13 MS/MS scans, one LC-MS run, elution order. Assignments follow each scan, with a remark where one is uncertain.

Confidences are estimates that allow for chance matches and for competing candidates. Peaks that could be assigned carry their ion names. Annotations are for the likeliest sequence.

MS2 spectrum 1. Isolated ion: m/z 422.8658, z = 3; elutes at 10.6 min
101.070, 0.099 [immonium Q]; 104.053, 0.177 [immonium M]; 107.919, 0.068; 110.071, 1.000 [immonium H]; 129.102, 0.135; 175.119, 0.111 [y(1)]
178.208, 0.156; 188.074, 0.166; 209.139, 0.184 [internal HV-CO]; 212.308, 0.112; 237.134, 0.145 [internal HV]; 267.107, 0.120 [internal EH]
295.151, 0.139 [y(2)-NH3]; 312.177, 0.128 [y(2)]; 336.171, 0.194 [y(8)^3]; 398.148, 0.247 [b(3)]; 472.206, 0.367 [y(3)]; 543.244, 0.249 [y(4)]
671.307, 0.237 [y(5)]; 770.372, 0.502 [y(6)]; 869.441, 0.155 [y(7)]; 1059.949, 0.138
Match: MEHVVQAC[Carbamidomethyl]HR [99%]
Chemical formula: C51H83N19O15S2
Mass error: -0.1 ppm

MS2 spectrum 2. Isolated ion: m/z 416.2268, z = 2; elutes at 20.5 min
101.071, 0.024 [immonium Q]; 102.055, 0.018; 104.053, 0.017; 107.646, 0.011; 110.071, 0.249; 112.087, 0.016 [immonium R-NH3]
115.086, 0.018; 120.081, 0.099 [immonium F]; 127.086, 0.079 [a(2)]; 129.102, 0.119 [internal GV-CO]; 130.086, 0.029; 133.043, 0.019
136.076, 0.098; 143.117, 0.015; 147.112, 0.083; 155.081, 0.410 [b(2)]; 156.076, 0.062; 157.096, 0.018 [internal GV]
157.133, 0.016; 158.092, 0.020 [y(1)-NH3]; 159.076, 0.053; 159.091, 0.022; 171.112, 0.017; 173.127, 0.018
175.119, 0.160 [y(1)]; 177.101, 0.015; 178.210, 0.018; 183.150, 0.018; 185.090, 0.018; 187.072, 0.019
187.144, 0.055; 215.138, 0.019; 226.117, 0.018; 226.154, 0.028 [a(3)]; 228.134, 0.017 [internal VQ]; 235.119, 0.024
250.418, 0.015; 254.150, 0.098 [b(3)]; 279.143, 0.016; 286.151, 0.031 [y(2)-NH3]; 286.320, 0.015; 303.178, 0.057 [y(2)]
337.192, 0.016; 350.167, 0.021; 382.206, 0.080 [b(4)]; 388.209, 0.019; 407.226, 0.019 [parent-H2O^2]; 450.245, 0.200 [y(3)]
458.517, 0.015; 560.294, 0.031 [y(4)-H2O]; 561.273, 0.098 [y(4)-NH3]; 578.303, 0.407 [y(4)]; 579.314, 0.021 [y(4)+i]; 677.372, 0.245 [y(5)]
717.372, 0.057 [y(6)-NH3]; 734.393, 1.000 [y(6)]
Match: PGVQFQR [99%]
Chemical formula: C37H58N12O10
Mass error: -1.0 ppm

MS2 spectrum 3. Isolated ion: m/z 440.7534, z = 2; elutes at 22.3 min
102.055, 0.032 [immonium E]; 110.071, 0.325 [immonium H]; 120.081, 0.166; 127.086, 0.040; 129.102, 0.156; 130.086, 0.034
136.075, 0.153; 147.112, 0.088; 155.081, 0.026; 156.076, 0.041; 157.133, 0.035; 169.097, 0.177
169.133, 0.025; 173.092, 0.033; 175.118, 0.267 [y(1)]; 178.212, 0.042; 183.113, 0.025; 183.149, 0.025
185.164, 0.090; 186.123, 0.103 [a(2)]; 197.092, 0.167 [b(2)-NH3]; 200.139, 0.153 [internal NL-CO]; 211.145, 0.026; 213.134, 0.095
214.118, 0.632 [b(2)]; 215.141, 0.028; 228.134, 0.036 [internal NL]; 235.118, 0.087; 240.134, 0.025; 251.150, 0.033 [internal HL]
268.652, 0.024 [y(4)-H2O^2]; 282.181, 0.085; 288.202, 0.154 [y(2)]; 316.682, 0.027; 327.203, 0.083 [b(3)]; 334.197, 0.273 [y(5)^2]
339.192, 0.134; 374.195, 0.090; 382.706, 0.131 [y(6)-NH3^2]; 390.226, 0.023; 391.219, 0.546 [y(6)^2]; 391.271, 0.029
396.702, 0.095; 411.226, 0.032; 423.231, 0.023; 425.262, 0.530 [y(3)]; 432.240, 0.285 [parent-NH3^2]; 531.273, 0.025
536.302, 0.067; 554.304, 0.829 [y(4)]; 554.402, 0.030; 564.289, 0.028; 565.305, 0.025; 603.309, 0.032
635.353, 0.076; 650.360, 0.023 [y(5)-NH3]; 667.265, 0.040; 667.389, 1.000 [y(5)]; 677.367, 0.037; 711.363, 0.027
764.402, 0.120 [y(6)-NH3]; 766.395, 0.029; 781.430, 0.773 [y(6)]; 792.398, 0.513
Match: VNLEHLR [99%]
Chemical formula: C38H65N13O11
Mass error: -0.5 ppm

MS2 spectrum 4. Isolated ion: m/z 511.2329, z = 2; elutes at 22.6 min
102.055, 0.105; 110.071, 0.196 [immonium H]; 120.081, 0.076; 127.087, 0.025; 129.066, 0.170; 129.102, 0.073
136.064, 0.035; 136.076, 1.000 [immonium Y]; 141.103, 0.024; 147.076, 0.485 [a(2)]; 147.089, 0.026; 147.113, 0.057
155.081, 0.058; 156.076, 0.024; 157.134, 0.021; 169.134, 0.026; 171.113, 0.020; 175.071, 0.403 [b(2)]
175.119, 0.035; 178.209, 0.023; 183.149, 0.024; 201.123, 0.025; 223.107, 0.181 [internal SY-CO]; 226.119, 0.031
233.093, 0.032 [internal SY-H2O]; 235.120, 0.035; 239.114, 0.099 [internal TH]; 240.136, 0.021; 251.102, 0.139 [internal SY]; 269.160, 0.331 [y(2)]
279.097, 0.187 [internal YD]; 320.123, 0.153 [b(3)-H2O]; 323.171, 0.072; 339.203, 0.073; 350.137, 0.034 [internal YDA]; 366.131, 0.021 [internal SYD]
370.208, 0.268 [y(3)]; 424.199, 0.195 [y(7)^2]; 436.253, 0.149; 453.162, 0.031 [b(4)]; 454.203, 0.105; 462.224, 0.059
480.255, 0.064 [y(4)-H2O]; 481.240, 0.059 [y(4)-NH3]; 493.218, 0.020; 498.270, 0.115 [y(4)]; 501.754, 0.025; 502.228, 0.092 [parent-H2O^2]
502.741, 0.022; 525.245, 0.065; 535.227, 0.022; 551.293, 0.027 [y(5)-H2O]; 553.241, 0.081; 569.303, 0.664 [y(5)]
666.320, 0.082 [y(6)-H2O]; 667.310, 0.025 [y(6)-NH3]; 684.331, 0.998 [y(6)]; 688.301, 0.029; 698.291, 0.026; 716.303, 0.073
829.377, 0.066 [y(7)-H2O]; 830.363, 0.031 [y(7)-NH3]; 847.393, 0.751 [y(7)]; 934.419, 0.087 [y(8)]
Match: SSYDAQTHL [99%]
Chemical formula: C43H64N12O17
Mass error: +0.0 ppm

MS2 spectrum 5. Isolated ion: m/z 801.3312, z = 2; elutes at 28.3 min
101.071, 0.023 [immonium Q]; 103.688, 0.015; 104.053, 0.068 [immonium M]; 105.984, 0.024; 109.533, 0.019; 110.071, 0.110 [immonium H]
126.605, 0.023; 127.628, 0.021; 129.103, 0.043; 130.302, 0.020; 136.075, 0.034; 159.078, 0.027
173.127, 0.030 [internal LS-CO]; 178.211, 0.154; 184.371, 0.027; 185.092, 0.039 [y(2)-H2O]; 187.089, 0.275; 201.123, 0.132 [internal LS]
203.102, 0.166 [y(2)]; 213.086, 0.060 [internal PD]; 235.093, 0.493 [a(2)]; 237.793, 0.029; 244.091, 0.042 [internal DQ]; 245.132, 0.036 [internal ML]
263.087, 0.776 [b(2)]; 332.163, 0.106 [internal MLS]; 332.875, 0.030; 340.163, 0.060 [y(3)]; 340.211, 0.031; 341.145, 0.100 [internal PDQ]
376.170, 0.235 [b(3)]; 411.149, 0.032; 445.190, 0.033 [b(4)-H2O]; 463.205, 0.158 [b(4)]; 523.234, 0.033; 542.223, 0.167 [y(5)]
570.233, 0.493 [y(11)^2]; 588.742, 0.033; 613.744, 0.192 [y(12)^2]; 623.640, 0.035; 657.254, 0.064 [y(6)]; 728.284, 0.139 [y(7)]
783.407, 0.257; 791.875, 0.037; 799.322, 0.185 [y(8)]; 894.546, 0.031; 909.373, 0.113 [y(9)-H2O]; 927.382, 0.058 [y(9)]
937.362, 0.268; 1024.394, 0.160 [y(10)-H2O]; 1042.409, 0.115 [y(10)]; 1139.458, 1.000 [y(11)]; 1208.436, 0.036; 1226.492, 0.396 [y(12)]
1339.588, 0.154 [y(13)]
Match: MMLSPDQAADSDHPS [99%]
Chemical formula: C64H100N18O26S2
Mass error: -1.2 ppm

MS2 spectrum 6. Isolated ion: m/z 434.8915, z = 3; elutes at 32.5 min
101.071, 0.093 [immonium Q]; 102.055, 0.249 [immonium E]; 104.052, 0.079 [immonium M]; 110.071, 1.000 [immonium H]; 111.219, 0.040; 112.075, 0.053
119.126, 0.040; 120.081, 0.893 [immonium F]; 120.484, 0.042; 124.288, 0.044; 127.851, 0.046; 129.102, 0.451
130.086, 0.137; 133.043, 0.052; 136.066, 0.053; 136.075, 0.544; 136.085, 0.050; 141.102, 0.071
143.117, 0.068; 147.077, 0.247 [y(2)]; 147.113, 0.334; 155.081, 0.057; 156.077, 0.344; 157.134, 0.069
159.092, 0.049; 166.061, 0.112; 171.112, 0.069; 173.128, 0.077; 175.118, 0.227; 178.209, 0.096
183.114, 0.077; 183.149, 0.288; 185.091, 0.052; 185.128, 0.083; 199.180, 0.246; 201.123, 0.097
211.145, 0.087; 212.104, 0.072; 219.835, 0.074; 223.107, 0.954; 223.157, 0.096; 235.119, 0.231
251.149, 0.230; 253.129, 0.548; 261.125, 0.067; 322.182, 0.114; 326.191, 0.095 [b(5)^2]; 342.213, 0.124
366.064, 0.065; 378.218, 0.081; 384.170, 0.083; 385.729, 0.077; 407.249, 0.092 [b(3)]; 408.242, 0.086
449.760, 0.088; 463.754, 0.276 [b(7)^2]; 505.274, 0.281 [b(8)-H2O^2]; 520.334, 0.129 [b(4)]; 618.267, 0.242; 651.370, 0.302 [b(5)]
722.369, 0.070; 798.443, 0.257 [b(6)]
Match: RLHIMFQTEAG [99%]
Chemical formula: C57H91N17O16S
Mass error: -1.8 ppm

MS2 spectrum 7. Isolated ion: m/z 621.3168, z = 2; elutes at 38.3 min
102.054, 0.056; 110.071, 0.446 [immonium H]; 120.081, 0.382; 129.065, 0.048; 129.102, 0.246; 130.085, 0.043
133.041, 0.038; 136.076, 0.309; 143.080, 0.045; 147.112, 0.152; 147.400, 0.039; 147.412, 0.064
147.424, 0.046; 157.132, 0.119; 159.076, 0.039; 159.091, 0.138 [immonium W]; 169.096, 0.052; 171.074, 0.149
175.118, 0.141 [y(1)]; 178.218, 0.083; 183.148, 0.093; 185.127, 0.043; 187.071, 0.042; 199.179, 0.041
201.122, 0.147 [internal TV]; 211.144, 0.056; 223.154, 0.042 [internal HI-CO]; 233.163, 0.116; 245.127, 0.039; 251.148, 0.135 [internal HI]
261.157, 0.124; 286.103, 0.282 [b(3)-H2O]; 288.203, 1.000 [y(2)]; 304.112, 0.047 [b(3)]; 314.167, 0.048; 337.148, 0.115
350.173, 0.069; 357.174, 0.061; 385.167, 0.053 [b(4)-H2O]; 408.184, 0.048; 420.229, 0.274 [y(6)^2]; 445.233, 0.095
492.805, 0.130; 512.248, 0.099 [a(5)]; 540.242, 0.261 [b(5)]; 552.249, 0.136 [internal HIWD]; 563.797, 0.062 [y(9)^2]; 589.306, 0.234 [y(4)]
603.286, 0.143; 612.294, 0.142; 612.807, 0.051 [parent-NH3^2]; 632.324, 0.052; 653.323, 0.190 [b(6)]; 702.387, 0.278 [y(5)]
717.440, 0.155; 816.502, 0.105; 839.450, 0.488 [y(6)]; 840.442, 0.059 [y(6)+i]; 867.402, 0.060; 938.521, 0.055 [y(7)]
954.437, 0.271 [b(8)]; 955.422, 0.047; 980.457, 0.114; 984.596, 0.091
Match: DSTVHIWDLR [99%]
Chemical formula: C55H84N16O17
Mass error: -0.8 ppm

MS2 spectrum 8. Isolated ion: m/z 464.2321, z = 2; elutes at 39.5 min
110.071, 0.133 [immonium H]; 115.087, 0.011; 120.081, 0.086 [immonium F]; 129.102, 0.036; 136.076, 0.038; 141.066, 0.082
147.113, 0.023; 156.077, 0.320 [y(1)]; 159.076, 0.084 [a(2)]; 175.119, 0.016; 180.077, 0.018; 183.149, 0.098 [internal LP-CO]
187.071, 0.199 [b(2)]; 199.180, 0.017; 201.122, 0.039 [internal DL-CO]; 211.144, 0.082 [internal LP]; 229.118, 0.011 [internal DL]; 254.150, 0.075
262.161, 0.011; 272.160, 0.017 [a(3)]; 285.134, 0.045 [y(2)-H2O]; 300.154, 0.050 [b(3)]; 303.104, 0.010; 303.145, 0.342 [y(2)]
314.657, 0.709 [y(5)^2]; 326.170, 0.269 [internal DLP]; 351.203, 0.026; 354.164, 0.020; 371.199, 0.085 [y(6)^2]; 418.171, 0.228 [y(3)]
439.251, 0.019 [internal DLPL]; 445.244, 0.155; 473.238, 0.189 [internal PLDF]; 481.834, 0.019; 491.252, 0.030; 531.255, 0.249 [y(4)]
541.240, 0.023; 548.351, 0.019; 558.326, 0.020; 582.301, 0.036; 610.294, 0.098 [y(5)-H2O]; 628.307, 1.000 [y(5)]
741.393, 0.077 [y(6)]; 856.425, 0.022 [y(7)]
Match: ADLPLDFH [99%]
Chemical formula: C43H62N10O13
Mass error: -0.1 ppm

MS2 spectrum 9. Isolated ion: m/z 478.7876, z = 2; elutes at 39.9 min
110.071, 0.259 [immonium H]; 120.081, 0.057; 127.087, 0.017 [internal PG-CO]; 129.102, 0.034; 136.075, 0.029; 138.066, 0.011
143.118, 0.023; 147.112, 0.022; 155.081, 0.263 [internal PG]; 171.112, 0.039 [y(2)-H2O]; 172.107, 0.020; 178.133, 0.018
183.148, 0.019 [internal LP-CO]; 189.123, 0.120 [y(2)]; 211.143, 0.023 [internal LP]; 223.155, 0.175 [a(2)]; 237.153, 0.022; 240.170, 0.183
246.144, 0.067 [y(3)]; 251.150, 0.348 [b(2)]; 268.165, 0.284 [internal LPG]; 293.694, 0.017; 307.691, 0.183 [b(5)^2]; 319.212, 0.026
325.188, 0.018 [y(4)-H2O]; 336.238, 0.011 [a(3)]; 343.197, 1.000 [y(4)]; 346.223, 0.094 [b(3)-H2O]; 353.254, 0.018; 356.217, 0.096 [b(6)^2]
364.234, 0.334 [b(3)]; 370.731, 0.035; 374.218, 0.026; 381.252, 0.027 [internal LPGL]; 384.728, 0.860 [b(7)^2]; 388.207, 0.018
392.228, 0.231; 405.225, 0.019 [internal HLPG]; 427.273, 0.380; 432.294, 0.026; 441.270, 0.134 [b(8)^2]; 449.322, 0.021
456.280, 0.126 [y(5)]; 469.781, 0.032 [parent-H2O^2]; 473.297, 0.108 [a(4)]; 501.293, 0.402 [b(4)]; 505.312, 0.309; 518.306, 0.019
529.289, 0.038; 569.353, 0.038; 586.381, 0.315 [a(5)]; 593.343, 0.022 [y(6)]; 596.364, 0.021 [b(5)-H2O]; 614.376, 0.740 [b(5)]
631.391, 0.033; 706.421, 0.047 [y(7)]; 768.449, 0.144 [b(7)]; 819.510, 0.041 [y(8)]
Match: HLLHLPGLG [99%]
Chemical formula: C45H73N13O10
Mass error: +0.3 ppm

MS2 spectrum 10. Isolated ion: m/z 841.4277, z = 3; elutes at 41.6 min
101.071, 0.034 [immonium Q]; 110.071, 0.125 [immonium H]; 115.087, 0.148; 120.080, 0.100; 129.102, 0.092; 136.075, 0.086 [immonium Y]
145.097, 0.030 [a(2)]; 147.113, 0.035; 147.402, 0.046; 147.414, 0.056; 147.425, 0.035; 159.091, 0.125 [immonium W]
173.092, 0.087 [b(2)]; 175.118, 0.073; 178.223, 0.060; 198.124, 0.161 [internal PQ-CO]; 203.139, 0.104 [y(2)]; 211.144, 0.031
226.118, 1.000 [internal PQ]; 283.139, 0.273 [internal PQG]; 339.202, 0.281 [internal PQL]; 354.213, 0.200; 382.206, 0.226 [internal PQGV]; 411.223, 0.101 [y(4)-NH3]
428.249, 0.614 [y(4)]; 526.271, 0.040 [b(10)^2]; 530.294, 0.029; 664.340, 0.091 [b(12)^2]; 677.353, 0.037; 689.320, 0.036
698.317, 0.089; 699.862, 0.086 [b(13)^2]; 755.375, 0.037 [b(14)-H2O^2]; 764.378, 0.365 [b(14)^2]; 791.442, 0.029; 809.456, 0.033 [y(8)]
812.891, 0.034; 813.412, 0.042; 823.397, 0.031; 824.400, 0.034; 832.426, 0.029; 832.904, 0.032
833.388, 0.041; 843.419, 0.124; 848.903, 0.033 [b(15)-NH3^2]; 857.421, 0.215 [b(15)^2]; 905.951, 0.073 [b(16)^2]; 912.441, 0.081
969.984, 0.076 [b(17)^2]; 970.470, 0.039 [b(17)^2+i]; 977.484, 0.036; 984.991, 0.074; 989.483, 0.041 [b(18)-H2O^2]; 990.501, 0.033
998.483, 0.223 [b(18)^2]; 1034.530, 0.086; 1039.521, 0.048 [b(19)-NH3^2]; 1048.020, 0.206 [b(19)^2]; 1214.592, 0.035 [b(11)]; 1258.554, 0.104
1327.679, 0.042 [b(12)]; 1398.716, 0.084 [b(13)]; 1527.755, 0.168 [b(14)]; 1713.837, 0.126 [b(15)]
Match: TALSNSPHSRYLAEWPQGVPQLA [99%]
Chemical formula: C113H172N32O34
Mass error: -4.0 ppm

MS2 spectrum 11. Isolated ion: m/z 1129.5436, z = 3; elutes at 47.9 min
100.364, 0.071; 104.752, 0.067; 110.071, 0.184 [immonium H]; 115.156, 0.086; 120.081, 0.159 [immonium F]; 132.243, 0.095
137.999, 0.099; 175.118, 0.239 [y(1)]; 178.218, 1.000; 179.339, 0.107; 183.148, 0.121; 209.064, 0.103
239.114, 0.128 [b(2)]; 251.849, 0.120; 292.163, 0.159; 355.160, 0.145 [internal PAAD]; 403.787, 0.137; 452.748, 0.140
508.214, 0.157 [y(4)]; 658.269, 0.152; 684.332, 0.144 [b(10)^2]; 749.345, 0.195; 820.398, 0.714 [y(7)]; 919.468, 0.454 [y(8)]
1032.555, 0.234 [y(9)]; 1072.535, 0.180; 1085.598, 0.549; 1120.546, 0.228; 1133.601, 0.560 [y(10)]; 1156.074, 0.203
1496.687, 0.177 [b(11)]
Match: THLYFLHYEYEPAADSTDVTLVAQLSMDR isolated at M+1 [90%]
Chemical formula: C152H225N37O49S

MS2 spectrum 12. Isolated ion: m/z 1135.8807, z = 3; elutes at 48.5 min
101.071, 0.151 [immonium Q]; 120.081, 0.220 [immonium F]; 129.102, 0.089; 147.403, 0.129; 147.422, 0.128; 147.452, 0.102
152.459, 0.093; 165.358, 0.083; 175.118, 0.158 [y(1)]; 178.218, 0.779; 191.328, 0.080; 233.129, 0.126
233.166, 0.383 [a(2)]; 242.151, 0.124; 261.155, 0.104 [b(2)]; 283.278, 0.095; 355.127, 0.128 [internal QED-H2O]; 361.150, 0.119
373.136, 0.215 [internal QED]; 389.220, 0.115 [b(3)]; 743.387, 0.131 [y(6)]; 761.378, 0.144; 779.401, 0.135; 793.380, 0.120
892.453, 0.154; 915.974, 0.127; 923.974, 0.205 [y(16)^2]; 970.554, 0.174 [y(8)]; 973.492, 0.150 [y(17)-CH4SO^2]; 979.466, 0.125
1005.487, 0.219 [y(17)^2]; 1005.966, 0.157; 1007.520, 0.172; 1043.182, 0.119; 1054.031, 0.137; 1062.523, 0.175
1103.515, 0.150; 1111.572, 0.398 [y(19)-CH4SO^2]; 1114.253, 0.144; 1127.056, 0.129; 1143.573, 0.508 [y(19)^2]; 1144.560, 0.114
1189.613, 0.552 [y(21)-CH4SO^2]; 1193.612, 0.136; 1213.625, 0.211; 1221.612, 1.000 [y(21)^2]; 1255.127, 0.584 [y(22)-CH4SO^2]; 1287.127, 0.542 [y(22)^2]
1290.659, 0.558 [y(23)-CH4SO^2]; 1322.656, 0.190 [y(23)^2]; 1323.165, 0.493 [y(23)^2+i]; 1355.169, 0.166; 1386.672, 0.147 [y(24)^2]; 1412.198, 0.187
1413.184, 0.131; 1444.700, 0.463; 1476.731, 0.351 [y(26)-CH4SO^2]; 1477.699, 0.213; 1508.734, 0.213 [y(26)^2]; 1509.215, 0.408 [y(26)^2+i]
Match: FLQEDQAMGVYLYGELM[Oxidation]VSEDARQQQLAR isolated at M+1 [90%]
Chemical formula: C147H230N40O49S2

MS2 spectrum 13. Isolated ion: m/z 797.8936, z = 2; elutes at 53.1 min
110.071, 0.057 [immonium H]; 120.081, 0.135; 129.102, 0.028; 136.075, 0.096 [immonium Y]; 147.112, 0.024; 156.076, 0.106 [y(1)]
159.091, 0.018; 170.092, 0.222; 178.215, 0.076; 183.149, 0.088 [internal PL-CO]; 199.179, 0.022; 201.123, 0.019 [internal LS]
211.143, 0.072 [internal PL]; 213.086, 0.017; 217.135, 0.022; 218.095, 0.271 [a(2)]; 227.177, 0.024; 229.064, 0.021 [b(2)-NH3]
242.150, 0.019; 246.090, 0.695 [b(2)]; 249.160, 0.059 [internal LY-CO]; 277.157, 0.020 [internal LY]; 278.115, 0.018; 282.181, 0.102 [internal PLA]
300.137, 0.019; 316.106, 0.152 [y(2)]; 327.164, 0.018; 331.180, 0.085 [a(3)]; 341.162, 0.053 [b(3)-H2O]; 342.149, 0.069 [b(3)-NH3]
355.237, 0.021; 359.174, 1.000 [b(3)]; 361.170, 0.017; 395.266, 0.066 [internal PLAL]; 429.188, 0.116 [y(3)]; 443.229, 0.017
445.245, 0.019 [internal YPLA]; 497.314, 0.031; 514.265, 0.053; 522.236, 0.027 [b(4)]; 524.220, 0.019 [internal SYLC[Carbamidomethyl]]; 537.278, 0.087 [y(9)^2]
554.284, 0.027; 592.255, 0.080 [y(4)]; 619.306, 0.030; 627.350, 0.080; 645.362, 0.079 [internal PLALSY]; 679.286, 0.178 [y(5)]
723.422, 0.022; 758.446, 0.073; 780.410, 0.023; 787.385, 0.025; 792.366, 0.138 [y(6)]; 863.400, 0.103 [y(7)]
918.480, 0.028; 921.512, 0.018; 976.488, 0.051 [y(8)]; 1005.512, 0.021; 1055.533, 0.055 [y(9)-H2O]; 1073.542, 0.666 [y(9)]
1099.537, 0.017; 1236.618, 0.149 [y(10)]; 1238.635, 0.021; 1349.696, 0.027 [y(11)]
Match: NMLYPLALSYLC[Carbamidomethyl]H [60%] / NMLYPLALSYIC[Carbamidomethyl]H [40%]
The I/L forms fit the peaks equally well.

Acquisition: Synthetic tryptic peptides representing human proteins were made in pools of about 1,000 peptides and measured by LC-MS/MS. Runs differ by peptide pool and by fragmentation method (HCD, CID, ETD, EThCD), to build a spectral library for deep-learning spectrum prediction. Recorded for this sample: run type: standard; material: synthetic tryptic peptide pool. Acquired on Orbitrap Fusion ETD with HCD. These are synthetic peptides, not a digest.